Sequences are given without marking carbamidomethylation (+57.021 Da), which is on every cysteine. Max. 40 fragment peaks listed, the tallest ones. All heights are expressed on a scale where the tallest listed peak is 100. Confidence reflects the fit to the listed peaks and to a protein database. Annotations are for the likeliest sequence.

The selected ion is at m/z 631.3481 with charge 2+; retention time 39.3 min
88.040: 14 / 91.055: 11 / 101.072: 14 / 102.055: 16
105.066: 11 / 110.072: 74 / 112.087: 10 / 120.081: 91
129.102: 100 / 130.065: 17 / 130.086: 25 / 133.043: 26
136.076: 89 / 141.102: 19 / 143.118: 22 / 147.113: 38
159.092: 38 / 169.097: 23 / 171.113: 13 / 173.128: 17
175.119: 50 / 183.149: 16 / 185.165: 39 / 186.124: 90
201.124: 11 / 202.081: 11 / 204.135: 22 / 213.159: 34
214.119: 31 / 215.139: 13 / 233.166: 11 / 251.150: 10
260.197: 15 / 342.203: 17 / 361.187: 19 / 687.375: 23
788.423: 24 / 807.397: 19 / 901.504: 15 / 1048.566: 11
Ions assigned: immonium Q at 101.072, immonium F at 120.081, y1-H2O at 129.102, y1-NH3 at 130.086, y1 at 147.113, a2 at 186.124, y2 at 204.135, b2 at 214.119, b3 at 361.187, y8 at 687.375, y9 at 788.423, y10 at 901.504, y11 at 1048.566
Rank 1: NVFLTGGAQGLGK
How sure: 0.99
Modified residues: none | Molecular formula: C56H92N16O17 | Precursor mass error: -0.8 ppm | Matched intensity: 44% | Cleavages seen: 6 of 12 | Observed mass: 1260.682 Da | Order not fixed by the main ion series: N1-V2, G6-L11

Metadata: Sample organism: Elysia crispata. Mucus extracted in Tris/urea/SDS buffer, reduced, alkylated, acetone-precipitated; SDS-PAGE, in-gel trypsin digestion; nanoLC (EASY-Spray C18, 120 min gradient) on Q Exactive Orbitrap MS/MS. Sample details: material: mucus; time: adult. Protease for the digest: trypsin. Fragment spectra were generated by HCD and measured on Q Exactive.